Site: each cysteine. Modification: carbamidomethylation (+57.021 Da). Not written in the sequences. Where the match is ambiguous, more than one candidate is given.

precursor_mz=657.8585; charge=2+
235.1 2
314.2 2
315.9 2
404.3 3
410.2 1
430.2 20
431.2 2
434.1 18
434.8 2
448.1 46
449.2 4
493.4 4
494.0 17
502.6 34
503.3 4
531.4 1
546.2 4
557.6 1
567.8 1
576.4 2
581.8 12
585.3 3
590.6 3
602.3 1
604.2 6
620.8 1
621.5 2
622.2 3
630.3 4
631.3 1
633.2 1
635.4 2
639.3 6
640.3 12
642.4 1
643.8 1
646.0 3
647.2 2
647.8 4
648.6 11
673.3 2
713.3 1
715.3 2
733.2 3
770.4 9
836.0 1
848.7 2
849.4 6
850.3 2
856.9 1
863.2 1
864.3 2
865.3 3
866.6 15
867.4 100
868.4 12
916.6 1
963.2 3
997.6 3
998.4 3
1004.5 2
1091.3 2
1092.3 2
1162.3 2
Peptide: YFHPPAHLQAK[Label:13C(6)] - 99%
Elemental formula: C57[13C]6H89N17O14
Explained intensity: 67%
Bonds covered: 7 of 10
Identified fragments:
- 673.3: y6
- 770.4: y7
- 867.4: y8
- 434.1: y8^2+
- 1004.5: y9
- 502.6: y9^2+
- 448.1: b3
- 963.2: b8
- 1091.3: b9
- 581.8: b10^2+
- 585.3: y5-NH3
- 849.4: y8-H2O
- 430.2: b3-H2O
- 648.6: precursor-H2O^2+
- 431.2: b3-H2O isotope
- 449.2: b3 isotope
- 868.4: y8 isotope
- 1092.3: b9 isotope

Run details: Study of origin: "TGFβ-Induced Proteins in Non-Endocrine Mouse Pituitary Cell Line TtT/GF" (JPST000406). The sample under study is from Mus musculus. The study asks which proteins are induced by TGFβ in the mouse pituitary cell line TtT/GF, which has folliculostellate and pericyte-like properties. SILAC was used: vehicle-treated cells in light medium were mixed with heavy-labelled cells treated with TGFβ or with the TGFβ receptor I inhibitor SB431542, in three experiments, with fractionated samples measured twice. Conditions of this sample: strain: TtT/GF; material: cultured cells; silac mix: vehicle (light) and SB431542 TGFβ receptor I inhibitor (heavy); fraction: fraction 22. The proteins underwent trypsin digestion. Instrument for these spectra: LTQ Orbitrap. Fragment tolerance: 0.5 m/z.